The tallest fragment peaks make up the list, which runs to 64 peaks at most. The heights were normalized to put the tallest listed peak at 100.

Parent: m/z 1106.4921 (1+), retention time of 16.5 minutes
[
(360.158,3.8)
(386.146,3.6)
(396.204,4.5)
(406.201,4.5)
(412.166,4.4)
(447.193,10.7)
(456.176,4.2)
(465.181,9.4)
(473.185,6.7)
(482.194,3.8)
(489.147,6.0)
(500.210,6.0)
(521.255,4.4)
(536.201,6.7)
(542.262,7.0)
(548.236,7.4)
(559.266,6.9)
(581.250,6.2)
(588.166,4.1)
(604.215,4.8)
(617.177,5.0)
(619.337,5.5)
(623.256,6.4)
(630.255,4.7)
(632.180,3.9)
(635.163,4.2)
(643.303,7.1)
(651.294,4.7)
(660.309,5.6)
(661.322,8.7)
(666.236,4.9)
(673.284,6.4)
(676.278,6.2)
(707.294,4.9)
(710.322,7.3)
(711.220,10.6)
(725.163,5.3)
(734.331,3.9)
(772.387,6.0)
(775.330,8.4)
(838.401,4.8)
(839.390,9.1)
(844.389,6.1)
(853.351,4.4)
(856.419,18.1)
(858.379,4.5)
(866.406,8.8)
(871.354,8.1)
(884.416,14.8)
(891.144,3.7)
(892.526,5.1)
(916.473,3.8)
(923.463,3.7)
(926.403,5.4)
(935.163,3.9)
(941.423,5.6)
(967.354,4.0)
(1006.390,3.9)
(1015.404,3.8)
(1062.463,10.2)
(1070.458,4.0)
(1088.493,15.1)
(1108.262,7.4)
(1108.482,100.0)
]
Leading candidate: SETQITSHGF - 90%
Modifications: none; Molecular formula: C47H71N13O18; Bond coverage: 6 of 9; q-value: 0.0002; From protein: Arfaptin-1 (ARFIP1, P53367); Precursor neutral mass: 1105.485 Da; Order not fixed by the main ion series: S1-Q4
What each peak is: 360.158 -> y3 | 447.193 -> y4 | 548.236 -> y5 | 559.266 -> b5 | 660.309 -> b6 | 661.322 -> y6 | 866.406 -> b8-H2O | 884.416 -> b8 | 941.423 -> b9 | 1088.493 -> precursor-H2O

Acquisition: The sample was sourced from Homo sapiens. The workflow contained no protease digestion step. The instrument was Bruker Daltonics timsTOF series.